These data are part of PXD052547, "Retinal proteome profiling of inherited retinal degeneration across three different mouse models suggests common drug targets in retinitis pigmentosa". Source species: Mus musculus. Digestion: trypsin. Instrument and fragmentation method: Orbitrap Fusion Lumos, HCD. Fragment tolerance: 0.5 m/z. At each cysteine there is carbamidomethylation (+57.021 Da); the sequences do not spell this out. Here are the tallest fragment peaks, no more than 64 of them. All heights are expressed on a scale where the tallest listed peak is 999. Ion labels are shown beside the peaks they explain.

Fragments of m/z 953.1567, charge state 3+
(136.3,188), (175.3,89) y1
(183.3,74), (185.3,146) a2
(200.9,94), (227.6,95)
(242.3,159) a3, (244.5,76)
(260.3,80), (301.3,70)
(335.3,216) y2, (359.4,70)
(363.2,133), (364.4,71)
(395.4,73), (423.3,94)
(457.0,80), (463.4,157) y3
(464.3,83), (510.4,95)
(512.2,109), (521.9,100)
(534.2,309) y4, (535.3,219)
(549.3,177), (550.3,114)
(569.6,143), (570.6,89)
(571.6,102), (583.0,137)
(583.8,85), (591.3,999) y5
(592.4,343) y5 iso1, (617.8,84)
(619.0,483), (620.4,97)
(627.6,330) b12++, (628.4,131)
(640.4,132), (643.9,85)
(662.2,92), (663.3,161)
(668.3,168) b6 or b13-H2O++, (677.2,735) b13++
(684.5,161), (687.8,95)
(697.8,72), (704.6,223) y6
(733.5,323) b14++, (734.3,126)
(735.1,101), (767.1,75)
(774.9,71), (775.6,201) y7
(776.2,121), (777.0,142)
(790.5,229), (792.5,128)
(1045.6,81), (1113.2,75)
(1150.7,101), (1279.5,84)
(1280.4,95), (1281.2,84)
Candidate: IVGCTHITAQTAVLIETLCALGAQCR as its M+1 isotope
Estimated confidence: 75%
Lower-ranked matches: IVGCTHITAQ(deam)TAVLIETLCALGAQCR (confidence 5%); other (confidence 20%)